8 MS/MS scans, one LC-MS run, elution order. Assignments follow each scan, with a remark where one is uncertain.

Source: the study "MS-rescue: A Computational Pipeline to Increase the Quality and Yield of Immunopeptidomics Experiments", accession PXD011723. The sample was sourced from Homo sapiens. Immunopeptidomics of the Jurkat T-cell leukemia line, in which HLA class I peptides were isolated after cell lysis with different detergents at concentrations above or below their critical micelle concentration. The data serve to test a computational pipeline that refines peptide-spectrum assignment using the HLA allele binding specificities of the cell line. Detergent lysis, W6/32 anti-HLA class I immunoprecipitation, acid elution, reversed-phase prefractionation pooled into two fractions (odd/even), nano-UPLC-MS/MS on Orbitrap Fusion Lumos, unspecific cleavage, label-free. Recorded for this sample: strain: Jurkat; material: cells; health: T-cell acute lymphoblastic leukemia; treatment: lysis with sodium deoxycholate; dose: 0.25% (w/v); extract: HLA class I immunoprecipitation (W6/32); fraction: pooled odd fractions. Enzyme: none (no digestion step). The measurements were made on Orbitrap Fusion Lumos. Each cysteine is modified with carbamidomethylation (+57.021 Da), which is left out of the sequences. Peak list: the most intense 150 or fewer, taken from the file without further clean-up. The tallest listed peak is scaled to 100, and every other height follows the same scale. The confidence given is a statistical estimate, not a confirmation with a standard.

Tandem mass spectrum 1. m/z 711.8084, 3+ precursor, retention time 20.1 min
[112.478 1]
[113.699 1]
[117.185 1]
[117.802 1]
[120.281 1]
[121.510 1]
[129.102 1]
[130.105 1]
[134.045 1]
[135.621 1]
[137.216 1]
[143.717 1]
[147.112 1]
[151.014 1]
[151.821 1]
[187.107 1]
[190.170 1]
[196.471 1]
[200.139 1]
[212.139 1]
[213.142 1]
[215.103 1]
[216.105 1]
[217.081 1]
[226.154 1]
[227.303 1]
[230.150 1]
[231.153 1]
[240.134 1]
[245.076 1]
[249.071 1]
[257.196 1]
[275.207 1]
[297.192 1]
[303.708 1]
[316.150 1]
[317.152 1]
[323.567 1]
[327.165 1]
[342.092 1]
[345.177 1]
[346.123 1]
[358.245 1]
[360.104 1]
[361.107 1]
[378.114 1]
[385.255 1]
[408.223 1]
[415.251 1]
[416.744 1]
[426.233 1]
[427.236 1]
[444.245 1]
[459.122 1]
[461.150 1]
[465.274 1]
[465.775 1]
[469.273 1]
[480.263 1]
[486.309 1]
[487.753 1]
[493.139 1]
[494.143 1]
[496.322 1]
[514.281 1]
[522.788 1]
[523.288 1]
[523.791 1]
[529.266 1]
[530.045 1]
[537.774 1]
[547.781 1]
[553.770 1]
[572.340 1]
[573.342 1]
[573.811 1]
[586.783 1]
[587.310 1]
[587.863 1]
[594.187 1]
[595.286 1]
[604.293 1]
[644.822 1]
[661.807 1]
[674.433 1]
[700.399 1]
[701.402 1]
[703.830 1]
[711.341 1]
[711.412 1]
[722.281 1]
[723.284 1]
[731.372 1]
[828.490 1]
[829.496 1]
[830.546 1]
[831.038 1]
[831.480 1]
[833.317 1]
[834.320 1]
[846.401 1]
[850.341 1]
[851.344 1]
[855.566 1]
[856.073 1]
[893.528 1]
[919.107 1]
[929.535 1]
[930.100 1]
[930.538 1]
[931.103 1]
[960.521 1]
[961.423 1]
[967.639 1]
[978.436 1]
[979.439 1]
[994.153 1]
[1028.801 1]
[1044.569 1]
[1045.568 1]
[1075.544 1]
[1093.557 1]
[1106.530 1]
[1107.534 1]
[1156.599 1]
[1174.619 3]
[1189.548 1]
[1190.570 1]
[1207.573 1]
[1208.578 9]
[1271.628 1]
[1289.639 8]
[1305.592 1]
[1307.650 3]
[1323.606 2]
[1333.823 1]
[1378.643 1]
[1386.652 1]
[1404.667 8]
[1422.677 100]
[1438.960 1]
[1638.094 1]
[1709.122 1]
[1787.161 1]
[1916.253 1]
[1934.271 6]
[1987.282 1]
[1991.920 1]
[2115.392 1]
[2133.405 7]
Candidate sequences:
1. AKPKAAKPKAAKAKKAAAKKK | 0.60
Observed mass: 2132.403 Da
Peak assignments:
147.112  y1
275.207  y2
1438.960  y14
1638.094  y16
1709.122  y17
919.107  y18++
1934.271  y19
967.639  y19++
200.139  b2
297.192  b3
496.322  b5
830.546  b17++
930.100  b19++
1987.282  b20
994.153  b20++
129.102  y1-H2O
257.196  y2-H2O
855.566  y8-NH3
2133.405  parent
130.105  y1-H2O iso1
Probably co-isolated: VDTKKQKTDEDD, charge 2, m/z 711.34; its peaks: y1 134.045, b2 215.103, y2 249.071, b3 316.150, y3 378.114, b4 444.245, y4 493.139, b5 572.340, y5 594.187, b6 700.399, y6 722.281, b7 828.490, y7 850.341, b8 929.535, y8 978.436, b9 1044.569, y9 1106.530, y10 1207.573

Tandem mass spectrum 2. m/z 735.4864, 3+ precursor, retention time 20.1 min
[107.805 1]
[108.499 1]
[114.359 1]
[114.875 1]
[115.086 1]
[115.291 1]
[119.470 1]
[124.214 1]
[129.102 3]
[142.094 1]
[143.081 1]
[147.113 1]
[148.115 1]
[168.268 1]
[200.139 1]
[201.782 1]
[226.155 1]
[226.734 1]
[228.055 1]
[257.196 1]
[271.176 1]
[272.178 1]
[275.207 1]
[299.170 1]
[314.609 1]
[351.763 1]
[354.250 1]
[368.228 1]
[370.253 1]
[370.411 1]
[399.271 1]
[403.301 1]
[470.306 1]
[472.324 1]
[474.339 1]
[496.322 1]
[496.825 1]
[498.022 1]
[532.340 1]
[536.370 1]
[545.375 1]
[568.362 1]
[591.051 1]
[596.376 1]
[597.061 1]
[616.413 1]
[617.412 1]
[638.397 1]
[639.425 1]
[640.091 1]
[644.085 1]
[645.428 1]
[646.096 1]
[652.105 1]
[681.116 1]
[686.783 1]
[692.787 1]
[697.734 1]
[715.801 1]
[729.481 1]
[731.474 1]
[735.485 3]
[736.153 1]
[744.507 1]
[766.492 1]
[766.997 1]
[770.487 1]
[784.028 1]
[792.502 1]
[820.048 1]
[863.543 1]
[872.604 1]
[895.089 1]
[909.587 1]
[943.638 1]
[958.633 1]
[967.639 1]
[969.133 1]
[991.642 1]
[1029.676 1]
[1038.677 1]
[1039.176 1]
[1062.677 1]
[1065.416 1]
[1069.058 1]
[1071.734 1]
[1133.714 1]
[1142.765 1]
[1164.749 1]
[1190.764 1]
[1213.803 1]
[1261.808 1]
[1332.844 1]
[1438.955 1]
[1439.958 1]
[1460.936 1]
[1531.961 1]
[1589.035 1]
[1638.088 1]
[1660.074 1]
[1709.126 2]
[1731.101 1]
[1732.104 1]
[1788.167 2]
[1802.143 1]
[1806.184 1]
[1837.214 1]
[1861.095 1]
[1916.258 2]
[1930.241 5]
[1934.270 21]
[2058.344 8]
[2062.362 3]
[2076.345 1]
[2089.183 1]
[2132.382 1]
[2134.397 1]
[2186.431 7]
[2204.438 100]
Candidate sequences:
1. AAKPKAAKPKAAKAKKAAAKKK | 0.80
2. KAAKPKAAKPKAAKAKKAAAKK | 0.10
More than one sequence is compatible with the scan.
Observed mass: 2203.437 Da
Peak assignments under the best match:
147.113  y1
275.207  y2
403.301  y3
474.339  y4
545.375  y5
616.413  y6
744.507  y7
872.604  y8
943.638  y9
472.324  y9++
1071.734  y10
536.370  y10++
1142.765  y11
1213.803  y12
1438.955  y14
784.028  y15++
1638.088  y16
1709.126  y17
1837.214  y18
1934.270  y19
967.639  y19++
645.428  y19+++
2062.362  y20
143.081  b2
271.176  b3
368.228  b4
496.322  b5
638.397  b7
766.492  b8
863.543  b9
991.642  b10
1062.677  b11
1133.714  b12
1261.808  b13
1332.844  b14
1460.936  b15
1589.035  b16
1660.074  b17
1731.101  b18
1802.143  b19
1930.241  b20
2058.344  b21
1029.676  b21++
129.102  y1-H2O
257.196  y2-H2O
115.086  a2
729.481  parent-H2O+++
735.485  parent+++
2204.438  parent
354.250  internal-KPK
399.271  internal-KAAK
148.115  y1 iso1
272.178  b3 iso1
617.412  y6 iso1
1439.958  y14 iso1
1732.104  b18 iso1

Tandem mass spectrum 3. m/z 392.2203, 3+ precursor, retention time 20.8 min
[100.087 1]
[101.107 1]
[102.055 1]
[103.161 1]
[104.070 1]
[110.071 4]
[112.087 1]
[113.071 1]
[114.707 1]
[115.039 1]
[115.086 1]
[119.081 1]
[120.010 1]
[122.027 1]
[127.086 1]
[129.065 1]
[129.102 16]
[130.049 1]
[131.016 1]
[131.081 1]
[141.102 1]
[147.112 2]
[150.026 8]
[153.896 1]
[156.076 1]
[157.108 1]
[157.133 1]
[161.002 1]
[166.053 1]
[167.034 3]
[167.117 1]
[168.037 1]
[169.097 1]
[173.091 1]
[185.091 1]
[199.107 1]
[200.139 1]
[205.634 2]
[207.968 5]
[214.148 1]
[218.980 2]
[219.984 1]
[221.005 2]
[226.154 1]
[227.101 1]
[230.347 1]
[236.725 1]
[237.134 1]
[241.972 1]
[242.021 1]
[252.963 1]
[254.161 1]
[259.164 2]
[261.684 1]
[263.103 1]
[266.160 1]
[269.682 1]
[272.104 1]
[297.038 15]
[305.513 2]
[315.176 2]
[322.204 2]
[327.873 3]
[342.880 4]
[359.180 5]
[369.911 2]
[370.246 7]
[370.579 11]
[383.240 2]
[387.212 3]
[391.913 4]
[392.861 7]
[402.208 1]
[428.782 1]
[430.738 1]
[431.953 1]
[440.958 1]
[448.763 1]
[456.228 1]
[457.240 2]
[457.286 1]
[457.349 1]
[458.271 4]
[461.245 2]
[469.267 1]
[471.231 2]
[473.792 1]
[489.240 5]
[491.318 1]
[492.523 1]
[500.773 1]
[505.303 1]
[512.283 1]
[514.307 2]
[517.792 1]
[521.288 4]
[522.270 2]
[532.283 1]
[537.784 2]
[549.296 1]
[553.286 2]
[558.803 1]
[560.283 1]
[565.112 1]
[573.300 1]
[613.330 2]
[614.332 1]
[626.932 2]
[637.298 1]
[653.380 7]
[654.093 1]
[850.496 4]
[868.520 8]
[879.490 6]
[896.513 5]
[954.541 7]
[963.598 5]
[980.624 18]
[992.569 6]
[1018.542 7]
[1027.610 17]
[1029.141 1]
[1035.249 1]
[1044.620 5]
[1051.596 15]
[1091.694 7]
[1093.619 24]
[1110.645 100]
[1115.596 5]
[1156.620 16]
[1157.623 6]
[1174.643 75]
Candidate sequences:
1. RPRKDSRLM[Oxidation] | 0.90
Chemical formula: C47H87N19O14S | Calculated mass: 1173.6401 Da | Precursor mass error: -0.8 ppm | Matched intensity: 26% | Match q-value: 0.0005 | Protein match: Protein HIRA (HIRA, P54198) | Observed mass: 1173.639 Da
Peak assignments:
166.053  y1
522.270  y4
637.298  y5
461.245  y7++
1018.542  y8
254.161  b2
205.634  b3++
269.682  b4++
653.380  b5
896.513  b7
448.763  b7++
505.303  b8++
102.055  y1-CH4SO
458.271  y4-CH4SO
573.300  y5-CH4SO
954.541  y8-CH4SO
500.773  y8-H2O++
237.134  b2-NH3
879.490  b7-NH3
992.569  b8-NH3
868.520  a7
1174.643  parent
101.107  immonium K
112.087  immonium R-NH3

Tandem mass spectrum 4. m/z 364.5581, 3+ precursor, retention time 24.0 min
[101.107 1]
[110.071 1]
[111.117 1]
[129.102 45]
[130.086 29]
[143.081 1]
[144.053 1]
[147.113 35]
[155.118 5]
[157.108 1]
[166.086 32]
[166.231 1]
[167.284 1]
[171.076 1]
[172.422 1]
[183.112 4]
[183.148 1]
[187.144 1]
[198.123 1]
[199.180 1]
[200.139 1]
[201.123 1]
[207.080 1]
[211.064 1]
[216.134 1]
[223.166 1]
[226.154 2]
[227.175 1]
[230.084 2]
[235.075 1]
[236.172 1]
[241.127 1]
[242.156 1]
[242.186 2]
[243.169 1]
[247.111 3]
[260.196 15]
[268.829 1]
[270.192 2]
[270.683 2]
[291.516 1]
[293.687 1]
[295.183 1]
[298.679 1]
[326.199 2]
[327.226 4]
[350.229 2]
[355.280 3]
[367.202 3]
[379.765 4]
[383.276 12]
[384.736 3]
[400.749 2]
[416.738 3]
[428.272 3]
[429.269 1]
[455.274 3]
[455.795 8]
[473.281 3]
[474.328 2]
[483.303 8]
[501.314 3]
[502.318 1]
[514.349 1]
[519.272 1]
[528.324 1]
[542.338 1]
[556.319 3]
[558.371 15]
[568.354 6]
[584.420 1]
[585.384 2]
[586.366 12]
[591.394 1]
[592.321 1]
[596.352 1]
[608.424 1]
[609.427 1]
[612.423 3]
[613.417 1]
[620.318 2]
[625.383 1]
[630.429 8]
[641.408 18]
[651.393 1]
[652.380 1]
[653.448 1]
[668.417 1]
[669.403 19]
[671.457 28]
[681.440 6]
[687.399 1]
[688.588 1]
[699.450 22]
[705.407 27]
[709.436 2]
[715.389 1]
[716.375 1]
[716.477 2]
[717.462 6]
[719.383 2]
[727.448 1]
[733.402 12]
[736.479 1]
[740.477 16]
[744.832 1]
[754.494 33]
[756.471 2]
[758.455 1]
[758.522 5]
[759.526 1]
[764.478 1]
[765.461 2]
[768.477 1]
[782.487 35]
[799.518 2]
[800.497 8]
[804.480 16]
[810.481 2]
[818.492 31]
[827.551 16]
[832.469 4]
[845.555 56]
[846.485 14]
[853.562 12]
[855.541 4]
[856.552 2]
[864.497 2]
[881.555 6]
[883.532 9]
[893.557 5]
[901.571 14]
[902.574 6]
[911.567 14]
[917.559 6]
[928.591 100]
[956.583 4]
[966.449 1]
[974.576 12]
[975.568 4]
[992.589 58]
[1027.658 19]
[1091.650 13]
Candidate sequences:
1. VM[Oxidation]SKRTILK | 0.99
Chemical formula: C47H90N14O13S | Calculated mass: 1090.6533 Da | Precursor mass error: -0.7 ppm | Matched intensity: 43% | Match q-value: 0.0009 | Protein match: Large ribosomal subunit protein mL42 (MRPL42, Q9Y6G3) | Observed mass: 1090.652 Da
Peak assignments:
147.113  y1
260.196  y2
187.144  y3++
474.328  y4
630.429  y5
758.522  y6
379.765  y6++
845.555  y7
992.589  y8
247.111  b2
719.383  b6
832.469  b7
416.738  b7++
473.281  b8++
129.102  y1-H2O
130.086  y1-NH3
242.186  y2-H2O
243.169  y2-NH3
612.423  y5-H2O
827.551  y7-H2O
928.591  y8-CH4SO
974.576  y8-H2O
975.568  y8-NH3
183.112  b2-CH4SO
768.477  b7-CH4SO
881.555  b8-CH4SO
804.480  a7
519.272  internal-M[Oxidation]SKR
101.107  immonium K
759.526  y6 iso1

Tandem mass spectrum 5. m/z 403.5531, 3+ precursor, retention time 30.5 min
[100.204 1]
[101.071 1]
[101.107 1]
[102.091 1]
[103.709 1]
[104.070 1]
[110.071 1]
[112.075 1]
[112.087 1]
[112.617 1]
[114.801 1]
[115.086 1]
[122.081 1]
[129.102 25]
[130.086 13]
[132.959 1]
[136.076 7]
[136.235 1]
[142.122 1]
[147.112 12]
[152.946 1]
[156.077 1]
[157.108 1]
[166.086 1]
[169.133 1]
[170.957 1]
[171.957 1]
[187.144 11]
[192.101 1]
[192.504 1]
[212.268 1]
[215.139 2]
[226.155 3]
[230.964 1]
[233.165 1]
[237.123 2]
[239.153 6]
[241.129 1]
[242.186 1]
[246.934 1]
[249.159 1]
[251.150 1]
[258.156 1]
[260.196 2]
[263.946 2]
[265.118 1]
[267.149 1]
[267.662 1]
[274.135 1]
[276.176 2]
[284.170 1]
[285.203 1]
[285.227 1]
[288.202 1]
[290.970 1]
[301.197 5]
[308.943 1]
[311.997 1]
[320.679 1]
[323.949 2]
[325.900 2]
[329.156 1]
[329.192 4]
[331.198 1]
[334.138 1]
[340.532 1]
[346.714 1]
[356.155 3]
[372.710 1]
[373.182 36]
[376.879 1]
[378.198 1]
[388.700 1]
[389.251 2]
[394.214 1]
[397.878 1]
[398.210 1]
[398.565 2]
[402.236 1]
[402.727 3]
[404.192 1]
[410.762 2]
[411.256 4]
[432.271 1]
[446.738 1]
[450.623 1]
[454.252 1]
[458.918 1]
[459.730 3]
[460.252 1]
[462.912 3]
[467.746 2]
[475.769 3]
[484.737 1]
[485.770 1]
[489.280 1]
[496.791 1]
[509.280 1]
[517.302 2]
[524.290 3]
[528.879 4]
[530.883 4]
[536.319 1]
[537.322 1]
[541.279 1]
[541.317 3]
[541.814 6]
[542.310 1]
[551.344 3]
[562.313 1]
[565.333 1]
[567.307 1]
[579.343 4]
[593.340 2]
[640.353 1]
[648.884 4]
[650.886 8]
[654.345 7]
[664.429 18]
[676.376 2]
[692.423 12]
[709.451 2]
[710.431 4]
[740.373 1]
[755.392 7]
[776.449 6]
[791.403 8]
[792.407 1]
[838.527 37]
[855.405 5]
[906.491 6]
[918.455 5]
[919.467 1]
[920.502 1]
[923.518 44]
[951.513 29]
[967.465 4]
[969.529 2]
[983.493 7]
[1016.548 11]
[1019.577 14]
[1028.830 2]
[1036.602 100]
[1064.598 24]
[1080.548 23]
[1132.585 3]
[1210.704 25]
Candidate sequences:
1. KPKDM[Oxidation]GFTRL | 0.90
Chemical formula: C53H89N15O15S | Calculated mass: 1207.6383 Da | Precursor mass error: -0.7 ppm | Matched intensity: 10% | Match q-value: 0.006 | Protein match: Calcium uptake protein 1, mitochondrial (MICU1, Q9BPX6) | Observed mass: 1207.637 Da
Peak assignments:
288.202  y2
389.251  y3
536.319  y4
593.340  y5
740.373  y6
855.405  y7
983.493  y8
1080.548  y9
226.155  b2
676.376  y6-CH4SO
791.403  y7-CH4SO
1016.548  y9-CH4SO
101.107  a1
397.878  parent-NH3+++
112.087  immonium R-NH3
537.322  y4 iso1
792.407  y7-CH4SO iso1
Probably co-isolated: RTDKRFFLK, charge 3, m/z 404.24; its peaks: y1 147.112, b2 258.156, y2 260.196, b3 373.182, y5 710.431, y6 838.527, b7 951.513, b8 1064.598

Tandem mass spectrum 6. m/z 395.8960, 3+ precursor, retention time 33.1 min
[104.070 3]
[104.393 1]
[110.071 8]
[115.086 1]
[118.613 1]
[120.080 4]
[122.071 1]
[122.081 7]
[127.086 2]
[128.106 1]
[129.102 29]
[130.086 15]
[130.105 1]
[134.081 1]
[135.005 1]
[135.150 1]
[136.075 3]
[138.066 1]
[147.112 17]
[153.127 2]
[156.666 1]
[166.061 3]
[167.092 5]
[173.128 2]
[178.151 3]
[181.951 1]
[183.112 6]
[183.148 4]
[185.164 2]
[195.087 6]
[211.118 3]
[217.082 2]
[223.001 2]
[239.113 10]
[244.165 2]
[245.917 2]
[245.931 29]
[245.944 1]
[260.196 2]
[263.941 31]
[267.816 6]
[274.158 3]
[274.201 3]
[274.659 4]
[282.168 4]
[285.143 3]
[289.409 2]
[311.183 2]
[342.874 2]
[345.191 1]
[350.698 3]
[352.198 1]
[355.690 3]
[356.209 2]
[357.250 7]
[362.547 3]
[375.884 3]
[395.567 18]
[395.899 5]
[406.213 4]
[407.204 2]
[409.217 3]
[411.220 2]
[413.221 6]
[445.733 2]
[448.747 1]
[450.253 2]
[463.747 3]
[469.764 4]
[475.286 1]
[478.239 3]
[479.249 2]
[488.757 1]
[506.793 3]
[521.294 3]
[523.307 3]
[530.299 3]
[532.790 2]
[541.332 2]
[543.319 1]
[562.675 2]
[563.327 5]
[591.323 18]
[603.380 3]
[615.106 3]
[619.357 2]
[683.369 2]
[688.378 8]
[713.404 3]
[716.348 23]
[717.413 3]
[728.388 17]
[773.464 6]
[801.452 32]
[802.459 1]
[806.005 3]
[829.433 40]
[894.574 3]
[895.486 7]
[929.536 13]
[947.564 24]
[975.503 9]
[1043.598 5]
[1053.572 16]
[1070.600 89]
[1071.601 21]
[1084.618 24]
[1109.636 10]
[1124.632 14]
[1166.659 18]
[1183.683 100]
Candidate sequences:
1. THSSRFIPLK | 0.99
Chemical formula: C54H88N16O14 | Calculated mass: 1184.6666 Da | Precursor mass error: -0.4 ppm | Matched intensity: 25% | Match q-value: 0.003 | Protein match: Small ribosomal subunit protein uS19 (RPS15, P62841) | Observed mass: 1184.666 Da
Peak assignments:
147.112  y1
260.196  y2
357.250  y3
947.564  y8
1084.618  y9
239.113  b2
285.143  b5++
716.348  b6
829.433  b7
463.747  b8++
129.102  y1-H2O
130.086  y1-NH3
406.213  b7-H2O++
211.118  a2
478.239  internal-SSRF
110.071  immonium H
120.080  immonium F
130.105  y1-H2O iso1

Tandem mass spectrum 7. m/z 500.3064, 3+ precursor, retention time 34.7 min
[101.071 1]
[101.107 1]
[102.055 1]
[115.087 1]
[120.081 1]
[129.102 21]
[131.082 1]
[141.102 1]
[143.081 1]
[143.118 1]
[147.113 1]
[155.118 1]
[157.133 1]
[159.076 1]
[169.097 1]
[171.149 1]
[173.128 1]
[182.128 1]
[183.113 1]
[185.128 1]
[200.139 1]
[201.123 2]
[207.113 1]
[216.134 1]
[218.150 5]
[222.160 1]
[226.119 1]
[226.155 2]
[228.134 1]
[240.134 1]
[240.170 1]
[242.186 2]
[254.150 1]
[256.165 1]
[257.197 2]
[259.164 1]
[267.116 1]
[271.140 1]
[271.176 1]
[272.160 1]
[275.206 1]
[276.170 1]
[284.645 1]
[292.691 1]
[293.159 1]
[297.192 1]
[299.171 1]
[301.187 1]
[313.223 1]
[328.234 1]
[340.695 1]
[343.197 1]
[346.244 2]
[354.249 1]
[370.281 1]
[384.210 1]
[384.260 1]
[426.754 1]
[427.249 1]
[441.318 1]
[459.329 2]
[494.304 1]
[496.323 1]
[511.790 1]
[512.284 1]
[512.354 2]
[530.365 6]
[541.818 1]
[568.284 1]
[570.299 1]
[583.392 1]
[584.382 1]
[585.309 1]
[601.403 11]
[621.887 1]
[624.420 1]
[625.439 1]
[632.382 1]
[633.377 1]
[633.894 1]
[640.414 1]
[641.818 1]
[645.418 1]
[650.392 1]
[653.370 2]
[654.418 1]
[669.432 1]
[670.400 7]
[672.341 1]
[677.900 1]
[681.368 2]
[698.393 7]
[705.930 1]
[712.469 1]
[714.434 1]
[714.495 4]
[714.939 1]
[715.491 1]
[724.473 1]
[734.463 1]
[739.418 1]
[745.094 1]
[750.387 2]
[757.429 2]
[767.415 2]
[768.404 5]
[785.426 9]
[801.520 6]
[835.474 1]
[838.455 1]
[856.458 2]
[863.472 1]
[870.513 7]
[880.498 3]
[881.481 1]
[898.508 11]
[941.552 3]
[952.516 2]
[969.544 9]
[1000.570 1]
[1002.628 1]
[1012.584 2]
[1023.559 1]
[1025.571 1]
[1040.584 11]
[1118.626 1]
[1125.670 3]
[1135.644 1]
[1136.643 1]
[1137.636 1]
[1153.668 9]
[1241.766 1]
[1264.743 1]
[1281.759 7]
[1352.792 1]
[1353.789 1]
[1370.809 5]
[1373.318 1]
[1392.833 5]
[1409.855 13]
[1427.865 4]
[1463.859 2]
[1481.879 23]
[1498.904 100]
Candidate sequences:
1. KERNGLSLAALKKA | 0.99
Chemical formula: C65H119N21O19 | Calculated mass: 1497.8991 Da | Precursor mass error: -1.2 ppm | Matched intensity: 76% | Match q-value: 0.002 | Protein match: Histone H1.5 (H1-5, P16401) | Observed mass: 1497.897 Da
Peak assignments:
218.150  y2
346.244  y3
459.329  y4
530.365  y5
601.403  y6
801.520  y8
1241.766  y12
1370.809  y13
585.309  b5
293.159  b5++
698.393  b6
785.426  b7
898.508  b8
969.544  b9
1040.584  b10
1153.668  b11
1281.759  b12
1409.855  b13
200.139  y2-H2O
201.123  y2-NH3
328.234  y3-H2O
441.318  y4-H2O
292.691  y6-NH3++
1352.792  y13-H2O
240.134  b2-H2O
568.284  b5-NH3
284.645  b5-NH3++
681.368  b6-NH3
340.695  b6-H2O++
767.415  b7-H2O
768.404  b7-NH3
384.210  b7-H2O++
880.498  b8-H2O
881.481  b8-NH3
952.516  b9-NH3
1023.559  b10-NH3
511.790  b10-H2O++
512.284  b10-NH3++
1136.643  b11-NH3
1264.743  b12-NH3
632.382  b12-H2O++
1392.833  b13-NH3
101.107  a1
670.400  a6
757.429  a7
870.513  a8
941.552  a9
1012.584  a10
1125.670  a11
494.304  parent-H2O+++
1498.904  parent
115.087  internal-AA-CO
143.081  internal-AA
157.133  internal-LA-CO
185.128  internal-LA
242.186  internal-LK
254.150  internal-SLA-H2O
256.165  internal-LAA
257.197  internal-KK
272.160  internal-SLA
313.223  internal-ALK
343.197  internal-SLAA
370.281  internal-LKK
384.260  internal-AALK
102.055  immonium E
1353.789  y13-H2O iso1

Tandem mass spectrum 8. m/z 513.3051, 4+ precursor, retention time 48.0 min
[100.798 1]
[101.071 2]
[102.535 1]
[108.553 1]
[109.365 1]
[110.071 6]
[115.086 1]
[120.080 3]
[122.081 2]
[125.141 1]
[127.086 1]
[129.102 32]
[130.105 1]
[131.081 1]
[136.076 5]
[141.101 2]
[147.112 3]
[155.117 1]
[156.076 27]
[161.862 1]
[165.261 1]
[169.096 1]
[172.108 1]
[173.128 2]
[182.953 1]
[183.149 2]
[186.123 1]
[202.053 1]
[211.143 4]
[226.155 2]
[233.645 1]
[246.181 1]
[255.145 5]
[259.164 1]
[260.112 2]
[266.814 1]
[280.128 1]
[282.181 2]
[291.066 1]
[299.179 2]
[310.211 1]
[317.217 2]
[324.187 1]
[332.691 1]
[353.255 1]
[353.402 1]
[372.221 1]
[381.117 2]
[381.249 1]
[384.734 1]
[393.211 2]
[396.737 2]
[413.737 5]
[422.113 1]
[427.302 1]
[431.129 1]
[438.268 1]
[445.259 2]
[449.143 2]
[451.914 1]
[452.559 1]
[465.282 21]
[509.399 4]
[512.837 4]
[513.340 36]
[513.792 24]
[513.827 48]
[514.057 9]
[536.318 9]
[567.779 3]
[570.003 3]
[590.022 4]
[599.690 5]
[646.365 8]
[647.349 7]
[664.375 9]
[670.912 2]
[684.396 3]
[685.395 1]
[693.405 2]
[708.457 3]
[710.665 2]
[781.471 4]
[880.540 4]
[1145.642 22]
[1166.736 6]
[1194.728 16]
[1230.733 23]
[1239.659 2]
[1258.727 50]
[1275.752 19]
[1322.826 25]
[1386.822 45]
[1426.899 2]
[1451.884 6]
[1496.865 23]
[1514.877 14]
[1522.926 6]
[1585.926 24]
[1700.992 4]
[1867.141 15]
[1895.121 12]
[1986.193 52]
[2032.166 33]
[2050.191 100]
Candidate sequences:
1. VSRM[Oxidation]RSVLISLKQAPLVH | 0.90
Chemical formula: C90H160N28O24S | Calculated mass: 2049.1881 Da | Precursor mass error: +1.6 ppm | Matched intensity: 52% | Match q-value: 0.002 | Protein match: Clathrin light chain A (CLTA, P09496) | Observed mass: 2049.191 Da
Peak assignments:
156.076  y1
255.145  y2
465.282  y4
536.318  y5
664.375  y6
332.691  y6++
396.737  y7++
570.003  y15+++
172.108  b3++
1145.642  b10
1258.727  b11
1386.822  b12
1514.877  b13
1585.926  b14
1895.121  b17
647.349  y6-NH3
169.096  b2-H2O
1194.728  b11-CH4SO
1322.826  b12-CH4SO
1496.865  b13-H2O
1230.733  a11
2050.191  parent
282.181  internal-APL
310.211  internal-PLV
381.249  internal-APLV
101.071  immonium Q
110.071  immonium H